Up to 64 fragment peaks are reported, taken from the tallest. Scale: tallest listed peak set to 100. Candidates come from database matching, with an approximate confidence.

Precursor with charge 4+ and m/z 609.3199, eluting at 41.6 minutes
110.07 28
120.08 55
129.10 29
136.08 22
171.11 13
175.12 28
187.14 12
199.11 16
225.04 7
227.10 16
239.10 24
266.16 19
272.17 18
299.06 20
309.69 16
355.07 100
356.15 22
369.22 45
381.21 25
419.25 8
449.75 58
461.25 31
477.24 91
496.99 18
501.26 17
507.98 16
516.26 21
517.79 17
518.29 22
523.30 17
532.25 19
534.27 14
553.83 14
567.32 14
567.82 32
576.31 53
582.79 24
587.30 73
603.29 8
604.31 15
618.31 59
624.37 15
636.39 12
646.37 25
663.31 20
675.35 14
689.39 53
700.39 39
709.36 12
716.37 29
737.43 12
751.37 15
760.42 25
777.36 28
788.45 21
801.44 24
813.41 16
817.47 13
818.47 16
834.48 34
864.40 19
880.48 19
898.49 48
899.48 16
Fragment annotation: 175.12 is y1 +R, 272.17 is y2 +P, 369.22 is y3 +P, 516.26 is y4 +M[Oxidation], 587.30 is y5 +A, 700.39 is y6 +L, 801.44 is y7 +T, 898.49 is y8 +P, 449.75 is y8^2, 266.16 is b2 +HK, 646.37 is b6, 501.26 is b9^2 +PEE, 582.79 is b10^2 +Y, 618.31 is b11^2 +A, 523.30 is y5-64, 636.39 is y6-64, 737.43 is y7-64, 834.48 is y8-64, 880.48 is y8-18, 716.37 is b13-18^2, 356.15 is int(PEE), 381.21 is int(PPSV), 110.07 is imm(H), 136.08 is imm(Y)
Possible sequences:
* HKPPSVPEEYALTSPTLAM[Oxidation]PPR	0.99
Mods: oxidation on M19
Share of listed intensity explained: 43%
Cleavages seen: 13 of 21
Protein: NHS-like protein 2 (NHSL2, Q5HYW2)
Measured neutral mass: 2433.250 Da

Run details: Organism(s): Homo sapiens. Acquired with HCD fragmentation.